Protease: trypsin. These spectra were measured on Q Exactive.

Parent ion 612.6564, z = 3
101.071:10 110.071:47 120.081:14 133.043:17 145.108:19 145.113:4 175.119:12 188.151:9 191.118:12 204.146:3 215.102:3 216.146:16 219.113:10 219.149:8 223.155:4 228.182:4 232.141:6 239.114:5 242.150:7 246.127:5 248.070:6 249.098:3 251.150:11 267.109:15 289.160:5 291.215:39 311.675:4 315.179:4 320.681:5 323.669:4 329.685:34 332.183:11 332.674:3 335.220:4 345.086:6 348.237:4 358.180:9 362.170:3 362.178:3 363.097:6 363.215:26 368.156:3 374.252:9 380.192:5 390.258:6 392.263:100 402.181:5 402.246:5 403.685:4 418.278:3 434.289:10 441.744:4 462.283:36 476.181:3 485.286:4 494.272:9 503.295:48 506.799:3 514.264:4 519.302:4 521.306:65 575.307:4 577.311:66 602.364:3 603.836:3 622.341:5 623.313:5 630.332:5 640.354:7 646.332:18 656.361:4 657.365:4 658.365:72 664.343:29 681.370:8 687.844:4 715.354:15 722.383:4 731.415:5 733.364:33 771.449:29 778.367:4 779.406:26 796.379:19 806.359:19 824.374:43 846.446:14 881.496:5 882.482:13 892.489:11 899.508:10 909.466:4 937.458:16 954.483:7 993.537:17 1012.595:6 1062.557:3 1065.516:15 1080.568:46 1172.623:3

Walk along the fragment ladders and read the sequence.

The neutral mass is 1834.947 Da for the 3+ precursor at m/z 612.6564.

The y ions, taken from the C-terminus, build up from water plus a proton (19.018):
y1 291.215: +272.197 = K(+144.10)
y2 392.263: +101.048 = T
y3 521.306: +129.043 = E
y4 658.365: +137.059 = H
y5 771.449: +113.084 = L/I
y6 899.508: +128.059 = Q
y7 1012.595: +113.087 = L/I
y8 1172.623: +160.028 = C(+57.02)
How far from the last y ion to MH+? 663.33 = a gap (residues unknown)

b ladder as read from the N-terminus, with a proton (1.007) as the base:
b1 216.146: +215.139 = A with the terminal +144.10
b2 363.215: +147.069 = F
b3 462.283: +99.068 = V
b4 577.311: +115.028 = D
b5 664.343: +87.032 = S
b6 824.374: +160.031 = C(+57.02)
b7 937.458: +113.084 = L/I
b8 1065.516: +128.058 = Q

For the matched peptide, [+144.1021]-AFVDSC[+57.0215]LQLHETK[+144.1021], the calculated mass is 1834.949 Da. Note that the steps do not separate L from I.

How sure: very strong, 99%
Explained peaks: {"y1": 291.215, "y2": 392.263, "y3": 521.306, "y4": 658.365, "y4^2": 329.685, "y5": 771.449, "y6": 899.508, "y7": 1012.595, "y7^2": 506.799, "y8": 1172.623, "y9^2": 630.332, "y10^2": 687.844, "b1": 216.146, "b2": 363.215, "b3": 462.283, "b4": 577.311, "b5": 664.343, "b6": 824.374, "b7": 937.458, "b8": 1065.516, "y2-H2O": 374.252, "y3-H2O": 503.295, "y4-H2O": 640.354, "y4-H2O^2": 320.681, "y6-H2O": 881.496, "y6-NH3": 882.482, "y6-NH3^2": 441.744, "b5-H2O": 646.332, "b6-H2O": 806.359, "a1": 188.151, "a2": 335.220, "a3": 434.289, "a6": 796.379, "a7": 909.466, "VD internal": 215.102, "LH-CO internal": 223.155, "HE-CO internal": 239.114, "LQ internal": 242.150, "SC[+57.0215] internal": 248.070, "HE-H2O internal": 249.098, "LH internal": 251.150, "HE internal": 267.109, "DSC[+57.0215]-H2O internal": 345.086, "FVD internal": 362.170, "DSC[+57.0215] internal": 363.097, "HET internal": 368.156, "LHE internal": 380.192, "C[+57.0215]LQ internal": 402.181, "DSC[+57.0215]L internal": 476.181, "immonium Q": 101.071, "immonium H": 110.071, "immonium F": 120.081, "immonium C(cam)": 133.043, "tag ion": 145.108}